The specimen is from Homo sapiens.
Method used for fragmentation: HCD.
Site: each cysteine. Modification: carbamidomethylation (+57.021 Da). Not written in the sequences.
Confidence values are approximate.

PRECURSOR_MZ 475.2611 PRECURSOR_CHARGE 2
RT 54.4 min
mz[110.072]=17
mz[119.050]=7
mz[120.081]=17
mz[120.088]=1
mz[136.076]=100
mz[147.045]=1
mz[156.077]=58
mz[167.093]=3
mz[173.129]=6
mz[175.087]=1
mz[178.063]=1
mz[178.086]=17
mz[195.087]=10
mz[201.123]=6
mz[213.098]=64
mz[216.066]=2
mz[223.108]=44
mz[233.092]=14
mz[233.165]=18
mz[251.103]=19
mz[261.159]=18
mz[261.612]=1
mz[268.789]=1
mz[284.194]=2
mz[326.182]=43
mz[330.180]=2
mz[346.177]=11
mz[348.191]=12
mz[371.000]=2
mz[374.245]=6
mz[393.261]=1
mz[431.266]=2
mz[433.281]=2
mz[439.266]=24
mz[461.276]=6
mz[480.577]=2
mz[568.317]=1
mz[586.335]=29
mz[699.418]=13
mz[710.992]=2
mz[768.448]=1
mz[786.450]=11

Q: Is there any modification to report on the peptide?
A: None to report.

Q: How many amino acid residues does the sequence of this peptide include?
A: Its length is 8 residues.

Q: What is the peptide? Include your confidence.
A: YSLFILGH (prob. 99%)

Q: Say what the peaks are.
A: immonium H 110.072 | immonium F 120.081 | immonium Y 136.076 | y1 156.077 | int. SL-CO 173.129 | y2-H2O 195.087 | int. SL 201.123 | y2 213.098 | a2 223.108 | b2-H2O 233.092 | int. LF-CO 233.165 | b2 251.103 | int. LF 261.159 | y3 326.182 | int. SLF-H2O 330.180 | b3-H2O 346.177 | int. SLF 348.191 | int. LFI 374.245 | int. FILG 431.266 | y4 439.266 | int. SLFI 461.276 | y5 586.335 | y6 699.418 | y7 786.450

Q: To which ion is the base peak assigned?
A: m/z 136.076 = immonium Y; the immonium ion of tyrosine.